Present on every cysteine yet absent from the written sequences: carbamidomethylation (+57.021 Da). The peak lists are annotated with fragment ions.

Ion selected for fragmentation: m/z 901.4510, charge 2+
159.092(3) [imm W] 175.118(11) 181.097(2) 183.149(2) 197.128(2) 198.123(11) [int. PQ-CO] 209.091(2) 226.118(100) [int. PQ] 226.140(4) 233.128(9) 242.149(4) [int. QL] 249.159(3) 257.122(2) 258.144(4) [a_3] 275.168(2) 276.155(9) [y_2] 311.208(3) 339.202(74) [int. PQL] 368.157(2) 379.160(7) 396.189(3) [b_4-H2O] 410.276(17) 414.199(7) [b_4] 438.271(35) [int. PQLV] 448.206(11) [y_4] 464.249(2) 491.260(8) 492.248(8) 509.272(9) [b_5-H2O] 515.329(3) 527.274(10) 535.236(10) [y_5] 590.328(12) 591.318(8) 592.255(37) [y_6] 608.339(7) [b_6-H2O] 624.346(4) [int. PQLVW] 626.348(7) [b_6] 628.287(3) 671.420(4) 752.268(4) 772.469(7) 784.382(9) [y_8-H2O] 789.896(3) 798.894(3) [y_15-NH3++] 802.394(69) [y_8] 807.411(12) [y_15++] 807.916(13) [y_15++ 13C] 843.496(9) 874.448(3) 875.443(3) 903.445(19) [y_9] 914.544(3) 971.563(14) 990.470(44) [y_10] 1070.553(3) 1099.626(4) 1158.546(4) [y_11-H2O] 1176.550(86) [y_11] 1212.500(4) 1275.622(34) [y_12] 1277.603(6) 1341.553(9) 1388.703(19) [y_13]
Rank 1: STPQLVWSTPIGSGDEK (prob. 99%)
Modifications: none
Calculated mass: 1800.8894 Da
Cleavages seen: 11 of 16
Source protein: PQQ enzyme repeat family protein (SPO2329, Q5LR03)
Order not shown by the fragments: S1-T2, P3-Q4, P10-I11, G14-D15, E16-K17

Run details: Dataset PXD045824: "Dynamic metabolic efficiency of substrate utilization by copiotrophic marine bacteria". The study covers Alteromonas macleodii and Ruegeria pomeroyi DSS-3. Experimental condition: strain: DSS-3; material: cells; medium: acetate. enzyme=trypsin. The spectra were recorded on Orbitrap Fusion.